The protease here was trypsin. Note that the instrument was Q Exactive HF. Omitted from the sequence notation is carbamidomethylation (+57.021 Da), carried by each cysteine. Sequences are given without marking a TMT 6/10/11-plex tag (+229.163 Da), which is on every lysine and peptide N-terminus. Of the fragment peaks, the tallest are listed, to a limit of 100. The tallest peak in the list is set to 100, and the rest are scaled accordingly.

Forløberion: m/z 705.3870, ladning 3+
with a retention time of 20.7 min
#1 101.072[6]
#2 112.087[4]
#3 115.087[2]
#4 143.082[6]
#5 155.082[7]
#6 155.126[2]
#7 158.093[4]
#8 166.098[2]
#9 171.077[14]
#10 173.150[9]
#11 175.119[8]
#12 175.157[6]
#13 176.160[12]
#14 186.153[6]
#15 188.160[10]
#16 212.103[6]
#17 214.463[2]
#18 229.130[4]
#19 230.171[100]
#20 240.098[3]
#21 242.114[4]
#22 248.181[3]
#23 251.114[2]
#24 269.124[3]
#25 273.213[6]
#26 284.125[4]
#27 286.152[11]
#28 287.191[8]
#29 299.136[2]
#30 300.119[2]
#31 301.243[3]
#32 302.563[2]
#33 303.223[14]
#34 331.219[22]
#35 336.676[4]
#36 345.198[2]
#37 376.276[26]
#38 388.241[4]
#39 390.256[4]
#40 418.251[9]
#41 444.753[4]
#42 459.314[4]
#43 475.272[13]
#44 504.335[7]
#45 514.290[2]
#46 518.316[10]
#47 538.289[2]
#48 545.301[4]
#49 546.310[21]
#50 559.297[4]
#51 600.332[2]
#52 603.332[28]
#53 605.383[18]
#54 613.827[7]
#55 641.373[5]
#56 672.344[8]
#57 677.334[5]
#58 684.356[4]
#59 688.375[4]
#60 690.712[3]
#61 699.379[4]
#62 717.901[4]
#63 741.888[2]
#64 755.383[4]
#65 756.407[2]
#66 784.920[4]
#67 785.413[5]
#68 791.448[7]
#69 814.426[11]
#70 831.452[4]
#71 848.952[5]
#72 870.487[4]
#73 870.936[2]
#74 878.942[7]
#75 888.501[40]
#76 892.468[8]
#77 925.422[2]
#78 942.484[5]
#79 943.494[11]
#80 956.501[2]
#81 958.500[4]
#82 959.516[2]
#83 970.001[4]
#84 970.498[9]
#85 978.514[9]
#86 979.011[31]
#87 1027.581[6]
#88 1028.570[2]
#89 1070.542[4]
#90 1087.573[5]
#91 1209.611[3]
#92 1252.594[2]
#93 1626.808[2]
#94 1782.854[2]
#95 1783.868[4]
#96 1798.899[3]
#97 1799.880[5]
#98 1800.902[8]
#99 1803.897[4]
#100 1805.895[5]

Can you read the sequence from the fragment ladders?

Precursor at m/z 705.3870 and 3+, hence neutral mass 2113.139 Da.

y fragments, read from the C-terminus, starting with one water and one proton (19.018):
y1 376.276: +357.258 = K(+229.16)
y2 504.335: +128.059 = Q
y3 605.383: +101.048 = T
y(n) 791.448: +186.065 = a gap consistent with W, or A + D, or E + G
y(n) 888.501: +97.053 = P
Last y ion to whole peptide (MH+): 1225.65 = a gap (residues unknown)

Reading the b ions from the N-terminus, with a proton (1.007) as the start:
b1 331.219: +330.212 = T with the terminal +229.16
b2 418.251: +87.032 = S
b3 475.272: +57.021 = G
b4 546.310: +71.038 = A
b5 603.332: +57.022 = G
b7 814.426: +211.094 = a gap consistent with N + P
b8 942.484: +128.058 = Q
b9 1070.542: +128.058 = Q

Across the two ladders, b 1070.542 to the complement of y 888.501: 156.11 = R

These singly charged ions give only part of the sequence: TSGAG{211.094}QQRP{186.065}TQK.

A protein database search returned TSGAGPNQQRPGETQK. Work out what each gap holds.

PN accounts for the 211.094 gap (calc. 211.096).
GE accounts for the 186.065 gap (calc. 186.064).
Peptide mass: 2113.128 Da (calculated).

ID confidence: 0.99
Annotation: y1 376.276; y2 504.335; y3 605.383; y5 791.448; y6 888.501; y6++ 444.753; y11++ 756.407; y12++ 784.920; y14++ 848.952; y15++ 892.468; b1 331.219; b2 418.251; b3 475.272; b4 546.310; b5 603.332; b7 814.426; b8 942.484; b9 1070.542; b10++ 613.827; b13++ 755.383; y6-H2O 870.487; y7-NH3 1027.581; y7-NH3++ 514.290; b10-NH3 1209.611; a1 303.223; a2 390.256; a4 518.316; precursor-H2O+++ 699.379; GPN internal 269.124; PGE internal 284.125; Imm-Q 101.072; Imm-R-NH3 112.087; tag ion 230.171